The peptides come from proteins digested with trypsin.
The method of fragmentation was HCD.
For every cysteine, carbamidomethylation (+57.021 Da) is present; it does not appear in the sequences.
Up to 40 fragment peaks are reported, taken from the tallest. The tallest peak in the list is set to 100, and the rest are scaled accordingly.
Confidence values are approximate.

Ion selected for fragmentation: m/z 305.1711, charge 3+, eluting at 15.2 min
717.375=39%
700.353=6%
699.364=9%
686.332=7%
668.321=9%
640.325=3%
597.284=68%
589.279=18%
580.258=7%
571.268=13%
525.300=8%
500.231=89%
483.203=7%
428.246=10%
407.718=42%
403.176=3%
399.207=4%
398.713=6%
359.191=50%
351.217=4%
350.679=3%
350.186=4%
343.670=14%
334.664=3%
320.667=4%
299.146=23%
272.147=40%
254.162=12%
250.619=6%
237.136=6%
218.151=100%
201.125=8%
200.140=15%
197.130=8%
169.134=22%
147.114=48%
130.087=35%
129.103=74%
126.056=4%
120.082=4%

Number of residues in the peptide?
It has 8 residues.

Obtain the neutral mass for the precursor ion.
912.491 Da, obtained as 3 × (m/z − 1.00728).

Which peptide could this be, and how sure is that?
VPPRMDAK [very strong]

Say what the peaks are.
{"218.151": "y2", "500.231": "internal PRMD", "129.103": "y1-H2O", "597.284": "internal PPRMD", "359.191": "y6++", "147.114": "y1", "407.718": "y7++", "272.147": "y7+++", "717.375": "y6", "130.087": "y1-NH3", "169.134": "a2", "200.140": "y2-H2O", "571.268": "internal PRMDA", "254.162": "internal PR", "699.364": "y6-H2O", "668.321": "internal PPRMDA", "197.130": "b2", "201.125": "y2-NH3", "700.353": "y6-NH3", "398.713": "y7-H2O++", "350.186": "y6-H2O++", "399.207": "y7-NH3++", "351.217": "internal PPR", "403.176": "internal RMD", "350.679": "y6-NH3++"}